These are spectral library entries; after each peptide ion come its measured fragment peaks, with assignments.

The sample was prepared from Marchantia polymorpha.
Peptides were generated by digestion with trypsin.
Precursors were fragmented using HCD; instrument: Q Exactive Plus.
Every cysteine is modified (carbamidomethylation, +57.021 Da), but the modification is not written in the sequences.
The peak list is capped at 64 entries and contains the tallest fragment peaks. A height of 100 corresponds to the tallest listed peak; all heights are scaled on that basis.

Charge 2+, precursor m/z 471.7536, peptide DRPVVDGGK
101.071 4
104.071 4
112.087 4 imm. R-NH3
115.087 3
122.081 12
127.073 3
128.082 7
129.102 70 y1-H2O
130.086 31 y1-NH3
136.075 4
139.072 7
140.934 3
147.113 42 y1
171.114 4
175.119 25
185.164 9
186.123 15 y2-H2O
187.071 3
197.129 6 PV internal
203.101 4
204.134 17 y2
211.106 5
211.146 3
213.160 4
215.138 5
226.118 5 b4-NH3++
229.130 7
255.110 22 b2-NH3
258.145 5
261.155 100 y3
267.094 6
272.135 21 b2
272.164 4
275.209 4
310.099 4
327.127 8
336.189 8 y7++
339.124 7
341.143 3
376.183 15 y4
411.226 5 PVVD internal
414.239 78 y8++
440.259 3 a4
454.276 4
462.749 13 precursor-H2O++
463.243 8 precursor-NH3++
468.254 9 b4
473.846 3
474.147 3
475.248 5 y5
539.328 6 a5
567.323 30 b5
610.367 4
671.369 24 y7
681.344 4
682.231 5
682.349 78 b6
699.375 5
731.402 9
739.374 14 b7
768.409 9
771.315 3
796.392 30 b8
814.406 14
P(correct): 0.99

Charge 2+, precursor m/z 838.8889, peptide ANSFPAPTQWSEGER
120.081 12 imm. F
129.102 13
136.075 11
139.732 7
147.113 8
155.081 6
169.097 12 PA internal
171.112 6
175.119 18 y1
186.087 30 b2
187.071 9 EG internal
201.105 11
207.112 6
210.024 6
224.102 5
228.133 6
237.123 5
238.117 6
244.165 8
255.107 33 b3-H2O
256.128 9
273.119 28 b3
283.139 19
338.181 9
341.218 8
357.154 7
361.182 7 y3
369.214 5
374.182 11
375.166 9
392.192 7
402.176 11 b4-H2O
438.269 8
527.278 7
537.266 6
545.251 36 y9++
555.277 7
563.293 5
577.255 5 y5
629.294 37 y11++
631.315 9
631.816 14
702.828 12 y12++
717.312 18
737.890 8
745.823 10
763.335 10 y6
795.372 5
829.864 7
880.295 23
973.444 7
996.582 5
1009.333 49
1089.493 57 y9
1122.425 59
1160.521 7 y10
1234.635 17
1235.513 15
1257.582 100 y11
1261.614 14
1262.632 23
1291.574 5
1336.542 9
1490.636 5
P(correct): 0.99

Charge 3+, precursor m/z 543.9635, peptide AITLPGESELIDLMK
100.279 5
102.055 20 imm. E
118.545 7
120.080 19
129.102 9 y1-H2O
130.048 5
130.086 9 y1-NH3
141.319 6
147.112 22 y1
155.081 18 PG internal
157.133 100 a2
175.118 7
185.128 36 b2
187.143 25 IT-CO internal
189.085 8 ES-CO internal
199.070 7 ES-H2O internal
199.179 6
210.541 6
215.138 12 IT internal
217.081 6 ES internal
241.440 6
246.155 7
256.128 6
268.163 26 b3-H2O
278.151 21 y2
284.122 29 PGE internal
286.175 21 b3
315.568 6
342.200 22 LID internal
347.902 7
353.143 13
353.253 7
360.548 6
381.249 12 b4-H2O
391.235 19 y3
441.969 6
472.197 7
474.318 6
482.183 7
500.195 11 PGESE internal
506.259 32 y4
549.265 7
607.305 14 y11-H2O++
613.277 7 PGESEL internal
616.311 43 y11++
619.344 41 y5
682.380 8 b7
732.433 37 y6
841.384 13
861.465 10 y7
881.418 6
948.499 15 y8
1067.775 8
1068.589 7
1134.562 12 y10
1231.587 9
P(correct): 0.99

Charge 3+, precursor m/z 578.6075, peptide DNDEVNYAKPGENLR
102.055 10 imm. E
120.081 4
129.102 37
136.075 7 imm. Y
143.045 5
173.128 4
175.118 11 y1
185.055 14
195.040 7
200.139 9 AK internal
202.081 6 a2
212.066 8 b2-H2O
213.050 11 b2-NH3
214.118 8 VN internal
215.139 4
230.077 17 b2
231.111 7
245.076 10 DE internal
249.122 11
250.119 10 NY-CO internal
259.074 3
259.107 3
277.084 4
278.113 12 NY internal
290.145 5
310.067 4
328.077 10 b3-NH3
343.186 12 y6++
345.104 9 b3
349.150 10 NYA internal
377.181 4 VNY internal
388.149 5
407.229 8 y7++
411.113 4
418.203 12
429.124 10
439.109 5
442.749 6 y8++
457.119 8 b4-NH3
458.187 4 NDEV internal
474.146 5 b4
524.280 11 y9++
529.271 3
531.288 10 y4
535.181 6
537.257 12
572.788 4 y10-NH3++
581.302 32 y10++
588.306 6 y5
602.323 10
603.327 11
630.837 27 y11++
685.361 100 y6
695.358 13 y12++
749.355 4
750.358 5
752.870 21 y13++
813.453 14 y7
815.396 6
849.410 5
879.399 5
884.488 16 y8
913.402 5
1047.555 6 y9
P(correct): 0.99

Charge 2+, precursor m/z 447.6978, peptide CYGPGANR
101.071 3
102.055 2
104.070 2
112.086 2 imm. R-NH3
116.016 2
120.081 11
122.081 2
127.086 2 GP-CO internal
129.102 6
130.085 2
133.043 11 a1
136.075 11 imm. Y
143.117 2
147.112 4
149.023 12
149.044 5
155.081 3 GP internal
158.092 3 y1-NH3
161.037 3
167.033 3
167.055 16
168.055 4
169.051 5
173.128 2
175.119 22 y1
201.123 4
205.097 6
223.064 4
225.042 5
225.061 2
227.039 3
229.130 6
233.091 4
251.085 4
257.640 9 y5++
272.134 2 y2-NH3
278.094 3
279.079 10
283.143 3
286.149 2 y6++
288.203 2
289.161 2 y2
296.106 56 a2
307.073 2
324.101 4 b2
333.188 2
343.016 6
344.995 3
359.027 19
360.028 20
361.026 100
381.122 10 b3
403.240 8
417.220 7 y4
430.252 4
431.086 8
432.084 2
438.692 3 precursor-H2O++
514.272 26 y5
553.284 3
554.265 4 y6-NH3
571.294 66 y6
582.277 2
734.358 9 y7
P(correct): 0.99